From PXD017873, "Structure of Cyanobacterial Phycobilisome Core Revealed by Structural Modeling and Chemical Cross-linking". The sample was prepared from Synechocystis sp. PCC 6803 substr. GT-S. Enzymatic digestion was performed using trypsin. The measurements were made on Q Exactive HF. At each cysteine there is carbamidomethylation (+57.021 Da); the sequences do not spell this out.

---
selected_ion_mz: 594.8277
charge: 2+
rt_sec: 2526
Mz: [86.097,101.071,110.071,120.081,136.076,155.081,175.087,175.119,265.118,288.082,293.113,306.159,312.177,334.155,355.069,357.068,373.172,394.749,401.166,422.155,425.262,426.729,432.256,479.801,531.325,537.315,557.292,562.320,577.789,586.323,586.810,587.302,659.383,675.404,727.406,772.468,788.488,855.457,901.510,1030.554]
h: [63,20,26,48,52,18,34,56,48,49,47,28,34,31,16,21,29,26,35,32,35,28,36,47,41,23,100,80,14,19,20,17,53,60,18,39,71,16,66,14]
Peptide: DN[Deamidated]GILLHIHR (99%)
Modified residues: deamidation on N2
Calculated monoisotopic mass: 1187.6411 Da
Explained intensity: 42%
Backbone bonds with an ion: 9 of 9
From protein: Ribulose bisphosphate carboxylase large chain (cbbL, P54205)
Position in protein: 281-290
Observed mass: 1187.641 Da
Peak assignments: [(562.320, "y4"), (788.488, "y6"), (86.097, "immonium L/I"), (675.404, "y5"), (175.119, "y1"), (288.082, "b3"), (479.801, "y8++"), (425.262, "y3"), (401.166, "b4"), (312.177, "y2"), (373.172, "a4"), (110.071, "immonium H"), (394.749, "y6++"), (537.315, "y9++")]